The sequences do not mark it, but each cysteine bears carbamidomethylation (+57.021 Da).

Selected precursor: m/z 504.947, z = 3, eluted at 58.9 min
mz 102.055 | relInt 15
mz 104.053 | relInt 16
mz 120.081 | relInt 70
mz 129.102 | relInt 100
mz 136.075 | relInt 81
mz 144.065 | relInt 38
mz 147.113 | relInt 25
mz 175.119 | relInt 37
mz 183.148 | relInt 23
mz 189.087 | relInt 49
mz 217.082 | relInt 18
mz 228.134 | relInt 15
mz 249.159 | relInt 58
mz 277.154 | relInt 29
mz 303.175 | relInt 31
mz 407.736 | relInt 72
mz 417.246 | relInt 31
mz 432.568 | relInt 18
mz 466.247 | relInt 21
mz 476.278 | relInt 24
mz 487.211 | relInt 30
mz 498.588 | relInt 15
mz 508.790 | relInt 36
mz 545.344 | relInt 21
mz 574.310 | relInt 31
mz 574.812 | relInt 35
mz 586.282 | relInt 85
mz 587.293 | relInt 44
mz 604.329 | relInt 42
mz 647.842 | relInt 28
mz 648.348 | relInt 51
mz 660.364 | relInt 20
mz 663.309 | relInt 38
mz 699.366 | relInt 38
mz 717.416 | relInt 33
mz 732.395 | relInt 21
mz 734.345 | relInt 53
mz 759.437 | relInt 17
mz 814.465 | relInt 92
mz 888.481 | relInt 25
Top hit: NDKEVLPLQESLK
Estimated probability: 0.99
Chemical formula: C66H113N17O23 | Cleavages seen: 6 of 12 | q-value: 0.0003 | Residues whose order the peaks leave open: N1-E4, Q9-L12
Interpreted peaks:
y1-H2O 129.102
y7 814.465
b5 586.282
y7(2+) 407.736
y5 604.329
b6 699.366
y6 717.416
b4 487.211
y1 147.113
E immonium 102.055
Probably co-isolated: DTFMKEVDKLER, 3+, precursor 504.26. Ions: y1 175.119, b2 217.082, y3 417.246, y5 660.364, y6 759.437, y7 888.481

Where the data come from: Protein cleavage by trypsin. Instrument used: Orbitrap Exploris 480. Fragmentation used: HCD.